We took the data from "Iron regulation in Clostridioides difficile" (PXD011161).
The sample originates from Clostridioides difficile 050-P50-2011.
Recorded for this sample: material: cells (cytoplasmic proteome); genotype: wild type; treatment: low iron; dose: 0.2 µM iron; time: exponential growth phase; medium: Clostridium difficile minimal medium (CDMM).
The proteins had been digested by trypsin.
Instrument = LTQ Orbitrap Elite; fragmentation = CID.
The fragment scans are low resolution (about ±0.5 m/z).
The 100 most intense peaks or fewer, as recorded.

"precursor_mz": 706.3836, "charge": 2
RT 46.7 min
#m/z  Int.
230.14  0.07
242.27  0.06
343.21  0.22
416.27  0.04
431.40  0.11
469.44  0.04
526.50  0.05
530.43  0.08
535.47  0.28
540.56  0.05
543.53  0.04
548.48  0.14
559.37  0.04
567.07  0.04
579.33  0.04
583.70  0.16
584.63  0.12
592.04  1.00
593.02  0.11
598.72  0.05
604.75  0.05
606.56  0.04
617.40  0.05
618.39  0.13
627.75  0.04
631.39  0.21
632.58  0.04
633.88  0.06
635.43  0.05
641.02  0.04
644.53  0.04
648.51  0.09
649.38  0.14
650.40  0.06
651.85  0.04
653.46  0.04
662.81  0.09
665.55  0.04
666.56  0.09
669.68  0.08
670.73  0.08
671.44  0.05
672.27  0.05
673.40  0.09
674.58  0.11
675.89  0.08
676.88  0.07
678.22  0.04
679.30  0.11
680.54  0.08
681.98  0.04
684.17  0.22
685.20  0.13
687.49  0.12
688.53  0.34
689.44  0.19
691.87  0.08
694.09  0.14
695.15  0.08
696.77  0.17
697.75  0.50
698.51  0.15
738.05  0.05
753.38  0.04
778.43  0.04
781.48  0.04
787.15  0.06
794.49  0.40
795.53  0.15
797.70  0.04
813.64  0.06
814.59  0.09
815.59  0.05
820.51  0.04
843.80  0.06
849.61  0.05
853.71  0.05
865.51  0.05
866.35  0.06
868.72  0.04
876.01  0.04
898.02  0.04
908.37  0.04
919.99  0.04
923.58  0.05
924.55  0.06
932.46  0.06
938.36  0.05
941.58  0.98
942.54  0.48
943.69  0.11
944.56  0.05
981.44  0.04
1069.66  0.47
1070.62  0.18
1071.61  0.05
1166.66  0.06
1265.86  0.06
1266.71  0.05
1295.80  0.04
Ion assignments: 431.40 [y4]; 530.43 [y5]; 631.39 [y6]; 794.49 [y7]; 941.58 [y8]; 1069.66 [y9]; 535.47 [y9(2+)]; 592.04 [y10(2+)]; 649.38 [y11(2+)]; 230.14 [b2]; 343.21 [b3]; 618.39 [b5]; 781.48 [b6]; 548.48 [b9(2+)]; 1166.66 [b10]; 923.58 [y8-H2O]; 924.55 [y8-NH3]; 865.51 [b7-NH3]; 697.75 [parent-H2O(2+)]; 632.58 [y6 M+1]; 795.53 [y7 M+1]; 942.54 [y8 M+1]; 1070.62 [y9 M+1]
Best hit: NDIKFYTVNAVK (confidence 99%)
Mods: none